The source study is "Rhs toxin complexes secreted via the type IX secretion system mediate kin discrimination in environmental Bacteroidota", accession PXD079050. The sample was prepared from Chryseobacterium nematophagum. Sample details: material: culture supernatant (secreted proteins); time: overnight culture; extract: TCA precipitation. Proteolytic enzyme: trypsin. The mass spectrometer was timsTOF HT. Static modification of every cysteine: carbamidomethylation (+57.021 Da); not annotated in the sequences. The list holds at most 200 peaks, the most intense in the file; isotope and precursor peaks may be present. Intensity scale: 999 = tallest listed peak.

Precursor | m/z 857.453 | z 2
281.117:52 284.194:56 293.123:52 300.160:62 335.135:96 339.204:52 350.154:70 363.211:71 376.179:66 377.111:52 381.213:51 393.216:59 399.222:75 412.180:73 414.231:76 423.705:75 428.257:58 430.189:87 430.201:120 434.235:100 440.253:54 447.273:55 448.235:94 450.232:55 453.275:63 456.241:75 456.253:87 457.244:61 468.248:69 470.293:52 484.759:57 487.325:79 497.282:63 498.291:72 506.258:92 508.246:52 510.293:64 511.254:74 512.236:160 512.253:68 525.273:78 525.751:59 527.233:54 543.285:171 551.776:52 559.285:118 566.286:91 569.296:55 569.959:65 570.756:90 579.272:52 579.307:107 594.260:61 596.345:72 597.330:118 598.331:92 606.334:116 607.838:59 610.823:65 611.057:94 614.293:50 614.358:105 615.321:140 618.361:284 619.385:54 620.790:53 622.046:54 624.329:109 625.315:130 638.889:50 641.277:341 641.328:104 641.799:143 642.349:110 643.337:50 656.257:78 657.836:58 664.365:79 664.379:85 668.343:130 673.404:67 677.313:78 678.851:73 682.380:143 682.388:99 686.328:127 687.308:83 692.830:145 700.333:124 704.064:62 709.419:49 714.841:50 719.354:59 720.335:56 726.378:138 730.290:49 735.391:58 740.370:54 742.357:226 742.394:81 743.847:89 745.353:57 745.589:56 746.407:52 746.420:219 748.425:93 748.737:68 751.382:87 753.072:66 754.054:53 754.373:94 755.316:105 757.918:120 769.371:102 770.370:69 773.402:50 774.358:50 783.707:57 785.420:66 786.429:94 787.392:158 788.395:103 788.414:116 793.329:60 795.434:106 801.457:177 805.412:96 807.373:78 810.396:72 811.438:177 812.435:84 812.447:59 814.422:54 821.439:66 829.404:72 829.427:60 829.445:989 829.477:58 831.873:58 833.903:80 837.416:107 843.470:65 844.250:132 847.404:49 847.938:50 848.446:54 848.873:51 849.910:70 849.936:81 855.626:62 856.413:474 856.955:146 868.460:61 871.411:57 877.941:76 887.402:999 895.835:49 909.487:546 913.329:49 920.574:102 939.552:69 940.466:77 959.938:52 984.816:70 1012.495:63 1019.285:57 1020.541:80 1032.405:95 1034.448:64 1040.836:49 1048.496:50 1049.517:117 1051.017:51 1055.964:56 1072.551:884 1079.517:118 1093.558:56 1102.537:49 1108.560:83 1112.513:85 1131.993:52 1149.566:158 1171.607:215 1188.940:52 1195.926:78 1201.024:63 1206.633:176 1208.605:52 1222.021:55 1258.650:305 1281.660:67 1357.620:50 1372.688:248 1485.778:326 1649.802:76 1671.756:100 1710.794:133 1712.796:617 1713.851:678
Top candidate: LDINSVYYQMGIGLK, very strong, 99%
Mods: none; Molecular formula: C78H124N18O23S; Calculated mass: 1712.8807 Da; Intensity explained: 20%; Precursor neutral mass: 1712.891 Da
Ions assigned: 456.241 b(4) | 470.293 y(5)-NH3 | 487.325 y(5) | 525.273 b(5)-H2O | 543.285 b(5) | 618.361 y(6) | 624.329 b(6)-H2O | 625.315 b(6)-NH3 | 642.349 b(6) | 746.420 y(7) | 787.392 b(7)-H2O | 788.395 b(7)-H2O M+1 | 805.412 b(7) | 909.487 y(8) | 1072.551 y(9) | 1079.517 b(9)-NH3 | 1171.607 y(10) | 1258.650 y(11) | 1372.688 y(12) | 1485.778 y(13)